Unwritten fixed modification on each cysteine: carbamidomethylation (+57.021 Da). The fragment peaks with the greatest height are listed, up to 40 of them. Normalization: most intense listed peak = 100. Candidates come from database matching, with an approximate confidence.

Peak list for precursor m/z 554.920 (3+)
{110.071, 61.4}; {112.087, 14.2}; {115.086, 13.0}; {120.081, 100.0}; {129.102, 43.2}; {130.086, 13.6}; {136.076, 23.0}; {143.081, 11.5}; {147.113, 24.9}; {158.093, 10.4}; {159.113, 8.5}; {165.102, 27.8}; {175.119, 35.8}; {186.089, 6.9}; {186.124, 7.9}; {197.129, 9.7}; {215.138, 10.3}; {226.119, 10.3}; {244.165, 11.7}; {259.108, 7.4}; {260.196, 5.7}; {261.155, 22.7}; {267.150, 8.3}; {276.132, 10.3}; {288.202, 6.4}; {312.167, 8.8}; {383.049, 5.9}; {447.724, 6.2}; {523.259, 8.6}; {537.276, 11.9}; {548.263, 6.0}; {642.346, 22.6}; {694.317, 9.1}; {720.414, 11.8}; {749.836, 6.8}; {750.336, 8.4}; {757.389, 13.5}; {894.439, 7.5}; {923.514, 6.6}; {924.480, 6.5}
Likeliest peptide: FQYENSHGSSEHIK (probable)
Modified residues: none
Chemical formula: C72H103N21O25
Theoretical neutral mass: 1661.7434 Da
Cleavages seen: 6 of 13
Protein: Rho GTPase-activating protein 28 (Arhgap28, Q8BN58)
Location: 676-689
Peak identities:
110.071 → immonium H
120.081 → immonium F
129.102 → y1-H2O
130.086 → y1-NH3
136.076 → immonium Y
147.113 → y1
259.108 → b2-NH3
260.196 → y2
276.132 → b2
447.724 → y8++
548.263 → y10++
694.317 → y12++
749.836 → y13-NH3++
750.336 → y13-NH3++ M+1
757.389 → y7
894.439 → y8

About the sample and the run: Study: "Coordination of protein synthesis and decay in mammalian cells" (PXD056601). Sample species: Mus musculus. The proteins had been digested by trypsin. Instrument = Orbitrap Exploris 480; fragmentation = HCD.